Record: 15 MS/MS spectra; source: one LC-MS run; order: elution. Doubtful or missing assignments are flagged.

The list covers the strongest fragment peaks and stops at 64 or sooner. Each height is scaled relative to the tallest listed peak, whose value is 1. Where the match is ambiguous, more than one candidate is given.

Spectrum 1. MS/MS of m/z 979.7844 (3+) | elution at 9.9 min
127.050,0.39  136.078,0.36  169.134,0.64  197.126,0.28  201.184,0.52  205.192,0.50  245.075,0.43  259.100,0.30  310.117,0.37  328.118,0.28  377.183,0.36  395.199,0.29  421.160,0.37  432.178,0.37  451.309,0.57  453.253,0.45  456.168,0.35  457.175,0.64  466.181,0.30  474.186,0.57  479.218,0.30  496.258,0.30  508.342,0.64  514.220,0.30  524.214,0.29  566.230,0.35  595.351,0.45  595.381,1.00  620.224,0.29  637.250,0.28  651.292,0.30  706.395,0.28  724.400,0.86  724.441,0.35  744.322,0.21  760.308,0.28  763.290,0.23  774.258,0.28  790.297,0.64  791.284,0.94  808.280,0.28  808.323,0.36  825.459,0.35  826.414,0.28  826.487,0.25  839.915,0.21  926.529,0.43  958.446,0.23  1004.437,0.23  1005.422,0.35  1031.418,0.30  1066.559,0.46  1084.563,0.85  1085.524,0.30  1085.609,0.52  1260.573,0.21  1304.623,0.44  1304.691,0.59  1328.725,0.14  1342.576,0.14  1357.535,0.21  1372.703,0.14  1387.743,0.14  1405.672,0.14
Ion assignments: 508.342: y2, 595.381: y3, 724.400: y4, 825.459: y5, 926.529: y6, 1084.563: y8, 1304.691: y10, 474.186: b4, 637.250: b5, 808.323: b7, 1004.437: b9, 1260.573: b11, 706.395: y4-H2O, 1066.559: y8-H2O, 328.118: b3-NH3, 456.168: b4-H2O, 620.224: b5-NH3, 790.297: b7-H2O, 791.284: b7-NH3, 136.078: imm(Y)
Matches:
1. QTDEYGNPVQQGGGTTGYGTTTESGK[iTRAQ8plex] (90%)
Chemical formula: C115[13C]7H189N34[15N]O49
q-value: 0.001

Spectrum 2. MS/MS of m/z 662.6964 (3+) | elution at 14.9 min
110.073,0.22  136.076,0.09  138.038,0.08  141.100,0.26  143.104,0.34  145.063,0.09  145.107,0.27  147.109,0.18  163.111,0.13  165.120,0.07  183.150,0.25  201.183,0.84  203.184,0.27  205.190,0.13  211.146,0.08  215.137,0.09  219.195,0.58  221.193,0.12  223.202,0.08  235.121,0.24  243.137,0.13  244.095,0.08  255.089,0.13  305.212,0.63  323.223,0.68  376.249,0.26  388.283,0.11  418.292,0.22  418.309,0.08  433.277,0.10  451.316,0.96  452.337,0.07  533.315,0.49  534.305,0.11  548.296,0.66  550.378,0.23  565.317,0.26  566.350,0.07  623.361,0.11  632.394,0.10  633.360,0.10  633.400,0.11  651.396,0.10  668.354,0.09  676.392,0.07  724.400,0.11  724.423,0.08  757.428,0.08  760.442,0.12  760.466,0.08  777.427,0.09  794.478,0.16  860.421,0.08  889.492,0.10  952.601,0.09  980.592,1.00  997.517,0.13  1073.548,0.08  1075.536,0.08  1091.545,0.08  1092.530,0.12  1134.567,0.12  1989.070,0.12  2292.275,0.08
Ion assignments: 451.316: y1, 550.378: y2, 418.292: b1, 533.315: b2, 632.394: b3, 760.442: b4, 889.492: b5, 1091.545: b7, 1073.548: b7-H2O, 305.212: tag ion, 633.400: b3 isotope
Matches:
1. [iTRAQ8plex]-IDVQEDSVNEVK[iTRAQ8plex] as its M+3 isotope (90%)
2. [iTRAQ8plex]-IDVQEDSVN[Deamidated]EVK[iTRAQ8plex] as its M+2 isotope (5%)
Chemical formula: C71[13C]14H143N21[15N]2O30
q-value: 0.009

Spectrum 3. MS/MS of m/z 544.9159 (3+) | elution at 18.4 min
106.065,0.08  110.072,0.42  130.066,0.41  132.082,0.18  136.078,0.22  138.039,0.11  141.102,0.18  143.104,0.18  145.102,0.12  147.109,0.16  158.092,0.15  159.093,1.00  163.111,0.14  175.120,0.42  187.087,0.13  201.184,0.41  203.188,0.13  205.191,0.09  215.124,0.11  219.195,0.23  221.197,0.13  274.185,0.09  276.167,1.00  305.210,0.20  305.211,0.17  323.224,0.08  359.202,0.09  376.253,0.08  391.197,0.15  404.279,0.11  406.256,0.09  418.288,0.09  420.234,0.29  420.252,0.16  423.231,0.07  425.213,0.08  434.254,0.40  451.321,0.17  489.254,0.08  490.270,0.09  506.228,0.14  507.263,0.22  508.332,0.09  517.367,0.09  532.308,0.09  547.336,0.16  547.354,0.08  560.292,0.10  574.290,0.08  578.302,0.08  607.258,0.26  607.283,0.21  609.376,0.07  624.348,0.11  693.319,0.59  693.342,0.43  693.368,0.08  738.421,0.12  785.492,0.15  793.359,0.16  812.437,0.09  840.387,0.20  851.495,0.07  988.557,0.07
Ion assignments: 175.120: y1, 276.167: y2, 391.197: y3, 506.228: y4, 607.258: y5, 793.359: y6, 420.234: b1, 507.263: b2, 578.302: b3, 693.342: b4, 158.092: y1-NH3, 489.254: b2-H2O, 560.292: b3-H2O, 159.093: imm(W), 305.211: tag ion
Matches:
1. [iTRAQ8plex]-DSADFWTN[Deamidated]DTR (98%)
Chemical formula: C63[13C]7H101N18[15N]O26
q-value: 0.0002

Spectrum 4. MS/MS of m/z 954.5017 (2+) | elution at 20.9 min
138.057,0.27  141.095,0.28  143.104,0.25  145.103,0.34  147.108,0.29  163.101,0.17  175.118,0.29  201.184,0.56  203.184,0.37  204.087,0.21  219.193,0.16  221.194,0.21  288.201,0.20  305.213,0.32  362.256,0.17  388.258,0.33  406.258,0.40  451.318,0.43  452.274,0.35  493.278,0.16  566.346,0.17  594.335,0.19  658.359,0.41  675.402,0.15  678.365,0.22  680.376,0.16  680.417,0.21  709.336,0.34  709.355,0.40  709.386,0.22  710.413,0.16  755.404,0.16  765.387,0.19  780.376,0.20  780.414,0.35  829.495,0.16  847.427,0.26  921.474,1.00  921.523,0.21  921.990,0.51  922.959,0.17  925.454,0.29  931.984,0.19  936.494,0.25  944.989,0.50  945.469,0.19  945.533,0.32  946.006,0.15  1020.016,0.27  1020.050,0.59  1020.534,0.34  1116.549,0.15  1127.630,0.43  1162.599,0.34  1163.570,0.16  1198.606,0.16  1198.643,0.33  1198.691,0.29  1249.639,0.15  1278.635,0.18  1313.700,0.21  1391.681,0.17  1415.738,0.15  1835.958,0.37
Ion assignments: 175.118: y1, 658.359: y5, 1127.630: y10, 1198.643: y11, 1313.700: y12, 406.258: b1, 594.335: b3, 709.355: b4, 780.414: b5, 1249.639: b10, 566.346: a3, 944.989: p-H2O 2+, 305.213: tag ion
Matches:
1. [iTRAQ8plex]-TSTDAPLASTPVWTR as its M+1 isotope (60%)

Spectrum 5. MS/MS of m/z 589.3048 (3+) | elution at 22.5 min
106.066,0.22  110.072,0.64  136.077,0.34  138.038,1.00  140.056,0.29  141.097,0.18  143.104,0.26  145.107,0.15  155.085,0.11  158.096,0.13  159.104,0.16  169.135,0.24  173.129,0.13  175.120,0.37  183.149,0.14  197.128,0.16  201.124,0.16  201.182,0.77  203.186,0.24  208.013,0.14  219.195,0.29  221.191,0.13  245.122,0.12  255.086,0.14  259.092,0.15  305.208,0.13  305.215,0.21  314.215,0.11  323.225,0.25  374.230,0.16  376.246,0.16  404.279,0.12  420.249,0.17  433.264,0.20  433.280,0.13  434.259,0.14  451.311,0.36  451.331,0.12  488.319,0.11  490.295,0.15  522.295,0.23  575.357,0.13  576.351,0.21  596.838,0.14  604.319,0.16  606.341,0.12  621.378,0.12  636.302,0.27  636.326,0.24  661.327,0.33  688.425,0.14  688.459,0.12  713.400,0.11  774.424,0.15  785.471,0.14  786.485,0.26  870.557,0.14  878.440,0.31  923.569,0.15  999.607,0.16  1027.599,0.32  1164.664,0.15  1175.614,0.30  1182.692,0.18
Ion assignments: 175.120: y1, 604.319: y5, 661.327: y6, 774.424: y7, 434.259: b1, 636.326: b3, 878.440: b5, 158.096: y1-NH3, 305.215: tag ion
Matches:
1. [iTRAQ8plex]-ESDIELIGAETQR as its M+1 isotope (55%)

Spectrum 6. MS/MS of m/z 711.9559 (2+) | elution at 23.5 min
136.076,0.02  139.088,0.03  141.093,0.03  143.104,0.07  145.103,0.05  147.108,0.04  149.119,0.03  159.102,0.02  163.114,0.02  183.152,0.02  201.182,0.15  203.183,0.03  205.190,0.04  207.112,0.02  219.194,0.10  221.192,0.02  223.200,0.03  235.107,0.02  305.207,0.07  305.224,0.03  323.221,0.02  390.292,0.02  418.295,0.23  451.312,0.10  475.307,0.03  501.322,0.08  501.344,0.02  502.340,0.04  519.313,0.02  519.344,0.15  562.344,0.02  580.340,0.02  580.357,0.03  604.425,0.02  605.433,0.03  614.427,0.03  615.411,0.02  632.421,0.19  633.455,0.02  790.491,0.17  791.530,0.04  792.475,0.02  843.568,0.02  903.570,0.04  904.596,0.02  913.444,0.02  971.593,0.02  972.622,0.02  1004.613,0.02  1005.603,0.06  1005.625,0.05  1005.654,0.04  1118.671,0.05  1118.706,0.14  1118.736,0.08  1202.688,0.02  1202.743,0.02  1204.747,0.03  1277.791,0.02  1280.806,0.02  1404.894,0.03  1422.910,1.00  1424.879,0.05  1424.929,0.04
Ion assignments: 451.312: y1, 580.357: y2, 790.491: y4, 903.570: y5, 1004.613: y6, 418.295: b1, 519.344: b2, 632.421: b3, 971.593: b6, 562.344: y2-H2O, 501.322: b2-H2O, 614.427: b3-H2O, 390.292: a1, 604.425: a3, 305.207: tag ion, 605.433: a3 isotope
Matches:
1. [iTRAQ8plex]-LTLPLEK[iTRAQ8plex] as its M+1 isotope (95%)
Chemical formula: C52[13C]14H116N14[15N]2O17
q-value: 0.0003

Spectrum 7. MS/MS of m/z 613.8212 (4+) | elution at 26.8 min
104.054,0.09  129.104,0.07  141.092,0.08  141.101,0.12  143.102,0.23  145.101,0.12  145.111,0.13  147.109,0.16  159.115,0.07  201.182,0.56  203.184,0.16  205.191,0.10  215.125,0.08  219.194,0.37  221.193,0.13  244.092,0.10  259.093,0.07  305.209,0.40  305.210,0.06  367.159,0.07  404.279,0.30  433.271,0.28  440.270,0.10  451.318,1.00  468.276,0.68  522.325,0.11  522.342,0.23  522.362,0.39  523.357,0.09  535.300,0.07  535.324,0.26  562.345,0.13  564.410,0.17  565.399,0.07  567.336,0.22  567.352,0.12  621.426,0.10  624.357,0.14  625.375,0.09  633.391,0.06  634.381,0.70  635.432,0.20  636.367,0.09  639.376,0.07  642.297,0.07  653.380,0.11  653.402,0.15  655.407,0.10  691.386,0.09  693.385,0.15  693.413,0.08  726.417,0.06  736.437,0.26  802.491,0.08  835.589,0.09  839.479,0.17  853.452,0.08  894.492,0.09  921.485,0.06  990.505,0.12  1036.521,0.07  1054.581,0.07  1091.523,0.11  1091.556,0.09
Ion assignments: 451.318: y1, 522.362: y2, 653.402: y3, 468.276: b1, 567.352: b2, 624.357: b3, 636.367: y3-NH3, 567.336: y8-H2O 2+, 1036.521: b8-H2O, 104.054: imm(M)
Matches:
1. [iTRAQ8plex]-YVGTQSGGMDQAISVMAK[iTRAQ8plex] as its M+1 isotope (25%)

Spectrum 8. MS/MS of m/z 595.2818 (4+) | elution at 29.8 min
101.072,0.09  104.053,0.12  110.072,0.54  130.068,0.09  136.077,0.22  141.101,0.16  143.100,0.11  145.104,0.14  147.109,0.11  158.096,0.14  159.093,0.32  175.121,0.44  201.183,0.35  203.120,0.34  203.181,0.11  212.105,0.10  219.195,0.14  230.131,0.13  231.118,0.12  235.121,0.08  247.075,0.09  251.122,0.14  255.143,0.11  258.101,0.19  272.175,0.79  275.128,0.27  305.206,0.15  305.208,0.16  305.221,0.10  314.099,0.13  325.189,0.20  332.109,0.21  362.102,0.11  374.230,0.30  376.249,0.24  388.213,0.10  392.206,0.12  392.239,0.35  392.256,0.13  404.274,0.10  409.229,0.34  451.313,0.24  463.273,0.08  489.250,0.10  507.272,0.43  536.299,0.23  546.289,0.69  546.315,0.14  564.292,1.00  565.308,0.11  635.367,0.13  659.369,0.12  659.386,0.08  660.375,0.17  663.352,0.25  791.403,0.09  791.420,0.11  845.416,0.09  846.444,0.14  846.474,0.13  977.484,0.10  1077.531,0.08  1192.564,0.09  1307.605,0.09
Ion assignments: 175.121: y1, 272.175: y2, 409.229: y3, 546.289: y4, 659.369: y5, 1077.531: y8, 1192.564: y9, 1307.605: y10, 392.239: b1, 507.272: b2, 564.292: b3, 663.352: b4, 791.420: b5, 255.143: y2-NH3, 392.206: y3-NH3, 536.299: a3, 635.367: a4, 235.121: int(HP), 247.075: int(MD), 314.099: int(DDT-H2O), 332.109: int(DDT), 362.102: int(MDD), 101.072: imm(Q), 104.053: imm(M), 110.072: imm(H), 159.093: imm(W), 660.375: y5 isotope
Matches:
1. [iTRAQ8plex]-SN[Deamidated]GVQFMDDTMWLHHPR as its M+2 isotope (90%)
Chemical formula: C97[13C]7H154N29[15N]O30S2

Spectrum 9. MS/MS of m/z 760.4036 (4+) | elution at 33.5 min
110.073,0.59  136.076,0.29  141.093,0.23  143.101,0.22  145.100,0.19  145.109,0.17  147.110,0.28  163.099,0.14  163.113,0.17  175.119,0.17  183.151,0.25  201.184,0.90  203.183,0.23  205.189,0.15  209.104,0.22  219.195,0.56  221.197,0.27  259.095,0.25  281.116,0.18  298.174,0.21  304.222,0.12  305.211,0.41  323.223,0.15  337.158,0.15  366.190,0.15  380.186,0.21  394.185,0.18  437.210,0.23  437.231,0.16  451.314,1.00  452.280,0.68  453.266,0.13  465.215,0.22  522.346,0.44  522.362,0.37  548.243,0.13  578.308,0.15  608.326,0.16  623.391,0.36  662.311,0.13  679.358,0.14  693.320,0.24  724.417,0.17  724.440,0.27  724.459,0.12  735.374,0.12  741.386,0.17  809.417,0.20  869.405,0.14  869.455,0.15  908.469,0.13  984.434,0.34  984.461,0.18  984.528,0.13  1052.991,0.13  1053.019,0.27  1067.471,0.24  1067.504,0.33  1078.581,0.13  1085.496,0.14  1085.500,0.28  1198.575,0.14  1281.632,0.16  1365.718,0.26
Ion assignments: 451.314: y1, 522.362: y2, 623.391: y3, 724.459: y4, 452.280: b1, 984.461: b6, 1085.500: b7, 1198.575: b8, 1053.019: b17 2+, 608.326: b3-H2O, 1067.504: b7-H2O, 1281.632: b9-H2O, 337.158: int(AQH), 394.185: int(GAQH), 437.210: int(HALD), 110.073: imm(H), 305.211: tag ion
Matches:
1. [iTRAQ8plex]-FSSNEN[Deamidated]TLTLGAQHALDPLTTAK[iTRAQ8plex] (60%)
2. [iTRAQ8plex]-FSSN[Deamidated]ENTLTLGAQHALDPLTTAK[iTRAQ8plex] (30%)

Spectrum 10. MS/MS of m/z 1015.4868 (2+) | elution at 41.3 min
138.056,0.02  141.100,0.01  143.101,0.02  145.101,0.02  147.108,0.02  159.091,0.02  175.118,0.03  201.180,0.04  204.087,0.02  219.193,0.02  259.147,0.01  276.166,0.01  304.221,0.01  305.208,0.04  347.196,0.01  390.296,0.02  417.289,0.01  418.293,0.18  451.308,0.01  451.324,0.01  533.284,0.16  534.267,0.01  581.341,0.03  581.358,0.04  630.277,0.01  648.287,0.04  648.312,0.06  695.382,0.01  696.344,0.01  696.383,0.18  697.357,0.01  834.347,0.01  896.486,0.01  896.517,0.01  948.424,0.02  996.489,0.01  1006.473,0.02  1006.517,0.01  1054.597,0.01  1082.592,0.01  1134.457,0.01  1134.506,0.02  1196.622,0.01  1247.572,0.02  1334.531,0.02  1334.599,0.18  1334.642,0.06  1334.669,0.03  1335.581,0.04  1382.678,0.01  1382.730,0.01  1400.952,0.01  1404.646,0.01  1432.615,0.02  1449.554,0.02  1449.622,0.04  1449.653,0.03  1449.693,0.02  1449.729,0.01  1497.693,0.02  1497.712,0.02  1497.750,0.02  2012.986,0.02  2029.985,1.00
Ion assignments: 175.118: y1, 276.166: y2, 533.284: y4, 648.312: y5, 948.424: y8, 1134.506: y9, 1247.572: y10, 1334.599: y11, 1449.653: y12, 418.293: b1, 581.358: b2, 696.383: b3, 896.517: b5, 1082.592: b6, 1196.622: b7, 1382.678: b9, 1497.712: b10, 1432.615: y12-NH3, 390.296: a1, 2029.985: p, 159.091: imm(W)
Matches:
1. [iTRAQ8plex]-IYN[Deamidated]SLWNADDWATR (99%)
Chemical formula: C85[13C]7H132N23[15N]O28
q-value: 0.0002

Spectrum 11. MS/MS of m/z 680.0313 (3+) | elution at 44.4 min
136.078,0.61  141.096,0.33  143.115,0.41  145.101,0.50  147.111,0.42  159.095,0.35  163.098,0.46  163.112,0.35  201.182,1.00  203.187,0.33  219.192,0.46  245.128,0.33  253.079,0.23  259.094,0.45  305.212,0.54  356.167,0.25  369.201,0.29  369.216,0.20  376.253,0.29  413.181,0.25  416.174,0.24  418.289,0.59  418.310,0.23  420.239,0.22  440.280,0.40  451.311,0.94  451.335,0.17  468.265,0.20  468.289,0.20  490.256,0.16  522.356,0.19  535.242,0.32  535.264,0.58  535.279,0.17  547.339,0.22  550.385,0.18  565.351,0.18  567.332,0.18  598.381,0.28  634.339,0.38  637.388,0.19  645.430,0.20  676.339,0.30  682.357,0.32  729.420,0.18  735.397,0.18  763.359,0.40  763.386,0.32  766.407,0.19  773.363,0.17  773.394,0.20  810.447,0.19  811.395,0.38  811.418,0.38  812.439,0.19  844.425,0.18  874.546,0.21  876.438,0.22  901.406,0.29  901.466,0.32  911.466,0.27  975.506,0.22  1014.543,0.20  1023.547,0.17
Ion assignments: 490.256: y4, 676.339: y5, 773.394: y6, 844.425: y7, 901.466: y8, 1014.543: y9, 811.418: b4, 1023.547: b6, 245.128: y2-NH3, 440.280: a1, 136.078: imm(Y), 305.212: tag ion
Matches:
1. [iTRAQ8plex]-YVDEVIIGAPWEVSR as its M+1 isotope (75%)

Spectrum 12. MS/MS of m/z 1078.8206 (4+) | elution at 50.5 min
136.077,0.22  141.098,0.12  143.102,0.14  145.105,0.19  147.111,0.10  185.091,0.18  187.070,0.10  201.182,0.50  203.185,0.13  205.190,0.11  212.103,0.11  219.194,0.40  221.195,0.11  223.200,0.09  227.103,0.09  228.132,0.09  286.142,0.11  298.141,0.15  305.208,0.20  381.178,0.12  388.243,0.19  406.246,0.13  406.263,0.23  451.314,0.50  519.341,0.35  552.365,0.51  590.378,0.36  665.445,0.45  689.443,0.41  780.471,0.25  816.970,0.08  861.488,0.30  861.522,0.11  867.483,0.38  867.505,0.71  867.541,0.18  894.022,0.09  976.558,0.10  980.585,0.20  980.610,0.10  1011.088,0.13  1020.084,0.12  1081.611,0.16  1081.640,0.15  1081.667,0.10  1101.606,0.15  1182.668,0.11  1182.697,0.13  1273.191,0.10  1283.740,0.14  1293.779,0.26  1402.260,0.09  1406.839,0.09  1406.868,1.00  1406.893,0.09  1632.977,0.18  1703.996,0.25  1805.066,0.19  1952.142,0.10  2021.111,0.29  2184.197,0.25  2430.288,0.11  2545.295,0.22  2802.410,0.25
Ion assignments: 451.314: y1, 552.365: y2, 665.445: y3, 780.471: y4, 867.505: y5, 980.585: y6, 1081.640: y7, 1182.697: y8, 1283.740: y9, 406.263: b1, 519.341: b2, 590.378: b3, 689.443: b4, 861.488: b6, 1293.779: b7, 1406.893: b8, 1632.977: b10, 1703.996: b11, 1805.066: b12, 1952.142: b13, 976.558: b13 2+, 1020.084: b14 2+, 1101.606: b15 2+, 1273.191: b18 2+, 894.022: b12-H2O 2+, 1011.088: b14-H2O 2+, 2184.197: b15-H2O, 187.070: int(DA), 227.103: int(PE), 228.132: int(VQ), 298.141: int(PEA), 136.077: imm(Y)
Matches:
1. [iTRAQ8plex]-TIAVGDK[iTRAQ8plex]LPEATFSYLDDAGEVQTTTISDLTK[iTRAQ8plex] (99%)
Chemical formula: C170[13C]21H311N44[15N]3O64
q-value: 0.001
Termini: one end was not made by the enzyme

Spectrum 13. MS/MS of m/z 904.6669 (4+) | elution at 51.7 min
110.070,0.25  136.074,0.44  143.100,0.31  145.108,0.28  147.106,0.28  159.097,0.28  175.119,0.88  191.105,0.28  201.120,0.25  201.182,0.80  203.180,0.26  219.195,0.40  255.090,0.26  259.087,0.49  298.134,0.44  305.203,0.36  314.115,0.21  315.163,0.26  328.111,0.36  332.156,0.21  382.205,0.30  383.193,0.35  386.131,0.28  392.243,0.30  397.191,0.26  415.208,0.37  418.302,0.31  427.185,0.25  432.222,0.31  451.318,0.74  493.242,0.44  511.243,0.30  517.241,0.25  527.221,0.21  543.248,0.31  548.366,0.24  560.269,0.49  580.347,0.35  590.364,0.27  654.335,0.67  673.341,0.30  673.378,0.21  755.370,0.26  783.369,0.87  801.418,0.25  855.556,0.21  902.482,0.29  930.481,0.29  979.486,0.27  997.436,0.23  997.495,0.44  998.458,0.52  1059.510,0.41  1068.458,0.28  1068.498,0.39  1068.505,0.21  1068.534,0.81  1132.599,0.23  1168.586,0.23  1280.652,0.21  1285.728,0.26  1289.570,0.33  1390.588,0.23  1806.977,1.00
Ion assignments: 175.119: y1, 432.222: y3, 560.269: y4, 801.418: y6, 930.481: y7, 1059.510: y8, 1289.570: y10, 1390.588: y11, 392.243: b1, 654.335: b3, 783.369: b4, 997.495: b6, 1068.505: b7, 1280.652: b9, 543.248: y4-NH3, 979.486: b6-H2O, 315.163: int(SNI)
Matches:
1. [iTRAQ8plex]-SFDEVDAIVASDSNIIEDTDDEEQLQQER as its M+1 isotope (90%)
2. [iTRAQ8plex]-SFDEVDAIVASDSN[Deamidated]IIEDTDDEEQLQQER (5%)
Chemical formula: C143[13C]7H236N39[15N]O63
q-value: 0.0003

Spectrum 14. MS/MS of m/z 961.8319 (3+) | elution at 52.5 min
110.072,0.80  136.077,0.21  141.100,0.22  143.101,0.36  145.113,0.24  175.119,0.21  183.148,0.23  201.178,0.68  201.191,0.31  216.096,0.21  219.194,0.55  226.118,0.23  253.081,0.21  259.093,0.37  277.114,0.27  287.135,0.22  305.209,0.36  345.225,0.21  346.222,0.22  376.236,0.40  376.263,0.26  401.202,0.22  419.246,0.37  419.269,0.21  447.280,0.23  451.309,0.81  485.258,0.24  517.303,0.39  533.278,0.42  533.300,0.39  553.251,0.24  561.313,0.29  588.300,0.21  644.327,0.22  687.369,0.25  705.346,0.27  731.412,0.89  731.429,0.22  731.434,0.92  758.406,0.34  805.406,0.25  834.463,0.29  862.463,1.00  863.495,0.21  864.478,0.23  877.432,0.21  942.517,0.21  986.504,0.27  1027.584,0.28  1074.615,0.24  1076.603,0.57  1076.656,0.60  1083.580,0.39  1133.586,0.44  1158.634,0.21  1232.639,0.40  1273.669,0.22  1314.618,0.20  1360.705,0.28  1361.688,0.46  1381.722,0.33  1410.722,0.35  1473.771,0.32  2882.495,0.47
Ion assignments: 175.119: y1, 345.225: y3, 588.300: y5, 687.369: y6, 1133.586: y10, 1360.705: y12, 533.300: b2, 758.406: b4, 1027.584: b7, 1158.634: b8, 1273.669: b9, 1410.722: b10, 485.258: y9-NH3 2+, 110.072: imm(H)
Matches:
1. [iTRAQ8plex]-NNPQVLGMN[Deamidated]HIQVFEAVVNELGR (95%)
Chemical formula: C119[13C]7H203N36[15N]O38S
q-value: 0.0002

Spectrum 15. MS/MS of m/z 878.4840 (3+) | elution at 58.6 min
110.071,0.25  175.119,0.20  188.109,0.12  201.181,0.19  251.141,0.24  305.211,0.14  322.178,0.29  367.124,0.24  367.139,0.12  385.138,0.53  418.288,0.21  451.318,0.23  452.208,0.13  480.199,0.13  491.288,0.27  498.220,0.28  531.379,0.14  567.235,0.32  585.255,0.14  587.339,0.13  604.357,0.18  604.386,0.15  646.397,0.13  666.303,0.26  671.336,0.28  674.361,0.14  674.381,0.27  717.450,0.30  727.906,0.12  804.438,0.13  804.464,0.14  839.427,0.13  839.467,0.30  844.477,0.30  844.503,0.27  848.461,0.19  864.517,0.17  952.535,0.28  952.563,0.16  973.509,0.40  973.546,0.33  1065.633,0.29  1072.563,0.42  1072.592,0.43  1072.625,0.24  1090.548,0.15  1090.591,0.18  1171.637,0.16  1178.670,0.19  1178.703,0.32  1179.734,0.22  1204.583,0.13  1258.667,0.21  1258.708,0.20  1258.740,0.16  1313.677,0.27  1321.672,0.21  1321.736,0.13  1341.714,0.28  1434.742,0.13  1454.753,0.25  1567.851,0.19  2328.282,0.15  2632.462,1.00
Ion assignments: 175.119: y1, 839.467: y7, 952.535: y8, 1065.633: y9, 1178.703: y10, 418.288: b1, 531.379: b2, 646.397: b3, 848.461: b5, 1341.714: b9, 671.336: b9 2+, 1454.753: b10, 727.906: b10 2+, 1567.851: b11, 1072.592: b7-NH3, 2632.462: p, 110.071: imm(H), 305.211: tag ion
Matches:
1. [iTRAQ8plex]-LIN[Deamidated]DSLQDHLLLLYLSSITR as its M+1 isotope (50%)
2. [iTRAQ8plex]-LIN[Deamidated]DSLQ[Deamidated]DHLLLLYLSSITR (40%)

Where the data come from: The origin of the sample is Arachis hypogaea. Proteolysis: trypsin. Spectrometer: TripleTOF 5600.